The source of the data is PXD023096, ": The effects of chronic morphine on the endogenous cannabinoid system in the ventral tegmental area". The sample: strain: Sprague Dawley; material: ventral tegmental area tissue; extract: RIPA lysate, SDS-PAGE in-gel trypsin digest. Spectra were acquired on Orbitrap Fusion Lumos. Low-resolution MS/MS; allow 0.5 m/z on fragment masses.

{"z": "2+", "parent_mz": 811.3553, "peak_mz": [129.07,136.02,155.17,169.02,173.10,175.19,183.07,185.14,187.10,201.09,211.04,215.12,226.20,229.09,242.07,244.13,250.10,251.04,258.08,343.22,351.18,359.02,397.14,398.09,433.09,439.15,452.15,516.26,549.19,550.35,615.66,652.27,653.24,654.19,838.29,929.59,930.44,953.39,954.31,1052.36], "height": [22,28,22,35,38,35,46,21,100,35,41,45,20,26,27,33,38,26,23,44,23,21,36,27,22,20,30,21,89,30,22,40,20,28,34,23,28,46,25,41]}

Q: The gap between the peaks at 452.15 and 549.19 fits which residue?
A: A gap of 97.04 fits proline (P), residue mass 97.05.

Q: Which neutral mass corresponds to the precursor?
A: 1620.696 Da, found by subtracting 1.00728 from the m/z and multiplying the difference by 2.

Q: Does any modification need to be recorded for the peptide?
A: Yes. Present: phosphorylation on T1.

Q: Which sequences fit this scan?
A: T[Phospho]IQFVDWCPTGFK
Est. probability: 99%

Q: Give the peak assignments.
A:
y3 351.18
y4 452.15
y5 549.19
y6 652.27
y7 838.29
y8 953.39
y9 1052.36
y1-H2O 129.07
y5 iso1 550.35
y6 iso1 653.24
y8 iso1 954.31

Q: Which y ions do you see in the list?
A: y3, y4, y5, y6, y7, y8 and y9.

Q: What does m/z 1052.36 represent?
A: The peak at m/z 1052.36 belongs to y9, i.e. the last 9 residues (VDWCPTGFK), charge 1+.

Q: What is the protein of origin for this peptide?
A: Tubulin alpha-8 chain (Tuba8, Q6AY56), residues 340 to 352 (not unique: other genes encoding it, 3).